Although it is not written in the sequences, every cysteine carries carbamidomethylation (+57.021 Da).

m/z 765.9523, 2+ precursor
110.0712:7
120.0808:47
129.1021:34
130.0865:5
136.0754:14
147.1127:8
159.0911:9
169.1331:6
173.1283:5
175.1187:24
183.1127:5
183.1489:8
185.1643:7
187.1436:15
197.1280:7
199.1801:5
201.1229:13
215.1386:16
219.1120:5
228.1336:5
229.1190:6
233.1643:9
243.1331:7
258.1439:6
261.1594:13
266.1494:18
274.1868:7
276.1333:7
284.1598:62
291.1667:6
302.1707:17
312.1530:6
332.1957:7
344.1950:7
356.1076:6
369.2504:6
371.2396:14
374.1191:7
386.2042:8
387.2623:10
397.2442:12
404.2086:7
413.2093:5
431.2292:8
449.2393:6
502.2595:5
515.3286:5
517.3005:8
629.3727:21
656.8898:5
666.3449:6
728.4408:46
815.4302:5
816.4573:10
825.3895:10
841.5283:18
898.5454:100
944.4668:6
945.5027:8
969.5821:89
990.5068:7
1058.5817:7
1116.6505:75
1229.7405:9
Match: LSTLFAGIVNQIVR
Estimated confidence: 0.99
Mods: none; Elemental formula: C70H119N19O19; Monoisotopic mass: 1529.8930 Da; Mass error: -1.9 ppm; Intensity explained: 68%; Bond coverage: 11 of 13; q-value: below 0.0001; Organism: Nasonia vitripennis
Ion assignments:
898.5454: y8
969.5821: y9
1116.6505: y10
284.1598: b3-H2O
120.0808: imm F
728.4408: y6
175.1187: y1
629.3727: y5
841.5283: y7
302.1707: b3
215.1386: internal TL
187.1436: internal TL-CO
201.1229: b2
261.1594: internal LF
397.2442: b4-H2O
233.1643: internal LF-CO
1229.7405: y11
276.1333: internal FAG
332.1957: internal LFA
197.1280: internal TL-H2O
274.1868: y2
449.2393: internal STLF
183.1127: b2-H2O
219.1120: internal FA
656.8898: y12-H2O^2
173.1283: a2
515.3286: y4

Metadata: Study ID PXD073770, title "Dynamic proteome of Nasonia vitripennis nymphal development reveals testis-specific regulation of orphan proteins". The specimen is from Nasonia vitripennis. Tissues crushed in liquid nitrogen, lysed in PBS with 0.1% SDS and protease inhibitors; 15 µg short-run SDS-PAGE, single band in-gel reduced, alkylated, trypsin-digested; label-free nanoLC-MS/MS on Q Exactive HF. Cleaved with trypsin. Which instrument? Q Exactive HF.